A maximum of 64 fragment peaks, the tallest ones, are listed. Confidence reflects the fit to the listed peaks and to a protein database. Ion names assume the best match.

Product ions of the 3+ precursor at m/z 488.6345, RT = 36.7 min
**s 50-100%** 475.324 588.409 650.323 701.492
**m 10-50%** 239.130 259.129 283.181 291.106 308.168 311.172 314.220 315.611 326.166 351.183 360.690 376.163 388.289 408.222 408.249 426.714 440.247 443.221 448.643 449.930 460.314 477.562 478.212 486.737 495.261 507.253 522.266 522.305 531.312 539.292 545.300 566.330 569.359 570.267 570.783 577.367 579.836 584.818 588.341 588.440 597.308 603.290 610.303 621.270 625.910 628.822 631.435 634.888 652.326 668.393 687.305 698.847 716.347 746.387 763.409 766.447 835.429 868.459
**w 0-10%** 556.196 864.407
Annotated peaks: y6 = 701.492, b6 = 650.323, y4 = 475.324, y5 = 588.409, b3 = 311.172, y10^2 = 577.367, b5 = 522.266, b7-NH3 = 746.387, b7 = 763.409, y3 = 388.289, a3 = 283.181, b4 = 408.222, int. PNQIL = 566.330
Potential peptides:
1. PVNPNQILLSLKK	99%
Chemical formula: C67H118N18O18
Share of listed intensity explained: 44%
Cleavages seen: 8 of 12
Measured neutral mass: 1462.882 Da
Order not shown by the fragments: P1-N3, L11-K13

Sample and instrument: The sample originates from Flavobacterium sp. F52. Experimental condition: strain: DSM2064 (UW101); material: whole cells; medium: minimal A medium with xyloglucan. The digest was prepared with trypsin. Data acquired on Orbitrap Fusion.